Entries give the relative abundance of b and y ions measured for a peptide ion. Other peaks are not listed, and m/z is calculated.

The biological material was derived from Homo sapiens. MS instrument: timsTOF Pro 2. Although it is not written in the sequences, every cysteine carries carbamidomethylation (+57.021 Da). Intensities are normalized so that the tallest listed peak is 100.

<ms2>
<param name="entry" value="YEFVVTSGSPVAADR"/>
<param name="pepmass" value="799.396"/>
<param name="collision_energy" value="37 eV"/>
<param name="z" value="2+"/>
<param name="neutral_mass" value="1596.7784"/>
<mz_values>290.146 293.113 361.183 432.220 440.182 531.289 539.250 628.341 638.318 715.373 739.366 772.395 826.398 859.427 960.474 970.452 1059.543 1158.611 1305.680</mz_values>
<intensity_values>57 87 52 25 91 52 74 100 26 28 12 91 24 48 72 11 53 27 39</intensity_values>
<ann>"y2" "b2" "y3" "y4" "b3" "y5" "b4" "y6" "b5" "y7" "b6" "y8" "b7" "y9" "y10" "b9" "y11" "y12" "y13"</ann>
</ms2>

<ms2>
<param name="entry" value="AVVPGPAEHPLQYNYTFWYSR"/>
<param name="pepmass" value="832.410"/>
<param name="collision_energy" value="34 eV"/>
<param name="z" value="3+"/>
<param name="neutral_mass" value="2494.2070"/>
<mz_values>262.151 270.181 367.234 424.255 425.214 611.294 714.323 758.362 819.391 858.447 859.410 887.920 952.442 1022.473 1036.487 1064.997 1113.524 1136.516 1163.058</mz_values>
<intensity_values>57 77 56 12 51 32 15 48 100 54 36 14 26 14 67 14 74 27 14</intensity_values>
<ann>"y2" "b3" "b4" "b5" "y3" "y4" "y10++" "y5" "y12++" "b9" "y6" "y13++" "y14++" "y7" "y16++" "y17++" "y18++" "y8" "y19++"</ann>
</ms2>

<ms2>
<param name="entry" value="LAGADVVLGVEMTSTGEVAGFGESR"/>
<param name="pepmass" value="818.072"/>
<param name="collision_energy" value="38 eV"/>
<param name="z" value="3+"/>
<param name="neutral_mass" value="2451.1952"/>
<mz_values>313.187 527.282 626.351 652.305 723.342 822.410 1024.567</mz_values>
<intensity_values>96 66 19 40 40 100 57</intensity_values>
<ann>"b4" "b6" "b7" "y6" "y7" "y8" "b11"</ann>
</ms2>

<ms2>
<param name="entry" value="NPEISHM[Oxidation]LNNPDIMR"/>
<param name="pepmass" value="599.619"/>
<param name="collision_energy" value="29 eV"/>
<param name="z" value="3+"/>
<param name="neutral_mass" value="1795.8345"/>
<mz_values>212.103 306.159 316.165 341.146 373.187 413.182 419.243 469.724 526.745 534.270 560.268 583.767 628.797 631.323 632.293 672.313 728.855 745.366 746.348 793.377 825.356 841.903 859.409 938.440 972.493 1119.529</mz_values>
<intensity_values>26 12 26 42 28 32 14 32 31 7 42 12 22 100 6 29 23 30 12 29 6 20 12 35 6 12</intensity_values>
<ann>"b2" "y2" "y5++" "b3" "y6++" "b7++" "y3" "b8++" "b9++" "y4" "y9++" "b10++" "y10++" "y5" "b11++" "y11++" "y12++" "y6" "b13++" "y13++" "b7" "y14++" "y7" "b8" "y8" "y9"</ann>
</ms2>

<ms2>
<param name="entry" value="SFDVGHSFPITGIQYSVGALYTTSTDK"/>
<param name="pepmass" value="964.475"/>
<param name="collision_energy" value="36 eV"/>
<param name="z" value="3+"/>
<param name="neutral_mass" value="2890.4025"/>
<mz_values>262.140 363.187 450.219 551.267 621.814 623.299 652.315 679.841 703.346 743.870 767.375 815.378 823.917 825.402 868.918 877.384 902.952 918.452 928.462 982.481 999.499 1056.521 1087.521 1155.589 1171.079 1221.602</mz_values>
<intensity_values>78 36 74 14 28 100 28 59 40 70 30 12 30 63 41 28 67 30 12 58 14 42 31 12 67 41</intensity_values>
<ann>"y2" "y3" "y4" "y5" "y12++" "b12++" "y6" "b13++" "y13++" "b14++" "y14++" "y7" "y15++" "b15++" "b16++" "b8" "y17++" "b17++" "y8" "b19++" "y9" "y10" "b10" "y11" "b22++" "b23++"</ann>
</ms2>